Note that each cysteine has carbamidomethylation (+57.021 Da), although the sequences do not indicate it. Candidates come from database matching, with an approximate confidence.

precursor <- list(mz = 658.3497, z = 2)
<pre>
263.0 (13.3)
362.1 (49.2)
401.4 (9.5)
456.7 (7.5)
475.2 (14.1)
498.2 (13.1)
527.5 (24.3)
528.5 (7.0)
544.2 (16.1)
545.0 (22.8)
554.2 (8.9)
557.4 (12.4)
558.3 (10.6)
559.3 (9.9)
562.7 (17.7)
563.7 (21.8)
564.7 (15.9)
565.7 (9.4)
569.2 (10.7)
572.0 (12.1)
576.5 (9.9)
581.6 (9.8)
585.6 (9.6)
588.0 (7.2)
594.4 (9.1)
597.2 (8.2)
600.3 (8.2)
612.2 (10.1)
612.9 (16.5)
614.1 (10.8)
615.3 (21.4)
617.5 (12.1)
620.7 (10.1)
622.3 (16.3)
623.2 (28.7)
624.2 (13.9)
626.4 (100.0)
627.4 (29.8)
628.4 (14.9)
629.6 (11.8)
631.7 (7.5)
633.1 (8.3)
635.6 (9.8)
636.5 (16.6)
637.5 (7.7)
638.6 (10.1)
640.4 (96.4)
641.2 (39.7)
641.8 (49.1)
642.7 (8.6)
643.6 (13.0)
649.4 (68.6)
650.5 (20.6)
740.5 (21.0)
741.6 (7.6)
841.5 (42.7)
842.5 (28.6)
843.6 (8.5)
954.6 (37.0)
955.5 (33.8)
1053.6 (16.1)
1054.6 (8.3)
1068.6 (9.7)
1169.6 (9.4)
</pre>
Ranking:
1) M[+15.9949]DVLTIEHLTK (prob. 0.99)
Calculated monoisotopic mass: 1314.6853 Da
Precursor error: -0.4 ppm
Explained intensity: 33%
Bond coverage: 8 of 10
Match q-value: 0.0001
Precursor neutral mass: 1314.685 Da
Residues the ladder does not order: M1-D2, H8-L9
Fragment matches: y4 (498.2), y5 (627.4), y6 (740.5), y7 (841.5), y8 (954.6), y9 (1053.6), y9²⁺ (527.5), b2 (263.0), b3 (362.1), b4 (475.2), b9 (1068.6), b10 (1169.6), parent-H2O²⁺ (649.4), y5 13C (628.4), y6 13C (741.6), y7 13C (842.5), y9 13C (1054.6)

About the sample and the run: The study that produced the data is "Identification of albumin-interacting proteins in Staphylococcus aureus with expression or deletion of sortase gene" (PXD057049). Sample organism: Staphylococcus aureus. Peptides were generated by digestion with trypsin. These are CID spectra acquired on LTQ Orbitrap Elite. MS2 resolution: low (0.5 m/z tolerance).